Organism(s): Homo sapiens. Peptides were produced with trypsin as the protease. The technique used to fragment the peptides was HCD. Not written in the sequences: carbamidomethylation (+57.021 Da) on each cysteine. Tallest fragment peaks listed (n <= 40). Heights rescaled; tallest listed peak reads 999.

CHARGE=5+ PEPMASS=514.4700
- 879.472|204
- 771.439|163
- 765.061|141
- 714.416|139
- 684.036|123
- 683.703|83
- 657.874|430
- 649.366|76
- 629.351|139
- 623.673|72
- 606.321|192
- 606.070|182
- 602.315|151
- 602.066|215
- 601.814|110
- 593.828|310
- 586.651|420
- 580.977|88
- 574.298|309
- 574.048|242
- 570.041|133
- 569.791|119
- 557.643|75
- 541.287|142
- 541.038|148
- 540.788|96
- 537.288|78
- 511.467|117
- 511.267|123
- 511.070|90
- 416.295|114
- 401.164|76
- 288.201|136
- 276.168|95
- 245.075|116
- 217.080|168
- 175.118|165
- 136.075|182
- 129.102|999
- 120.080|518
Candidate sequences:
1. FKDEYKSENIKLREENEKLR [very high]
Elemental formula: C112H182N32O37 | Theoretical neutral mass: 2567.3344 Da | Matched intensity: 56% | Bond coverage: 13 of 19 | Organism: Homo sapiens | Order not shown by the fragments: F1-K2, D3-E4, R13-E17
Identified fragments: 120.080 is imm(F), 136.075 is imm(Y), 175.118 is y1+, 217.080 is SE internal, 245.075 is DE internal, 276.168 is b2+, 288.201 is y2+, 416.295 is y3+, 511.070 is precursor-NH3^5, 511.267 is precursor-NH3^5 M+1, 511.467 is precursor-NH3^5 M+2, 537.288 is y8++, 557.643 is y13+++, 586.651 is y14+++, 593.828 is y9++, 629.351 is y15+++, 649.366 is y10-NH3++, 657.874 is y10++, 683.703 is y16+++, 684.036 is y16+++ M+1, 714.416 is y11++, 765.061 is y18+++, 771.439 is y12++, 879.472 is y14++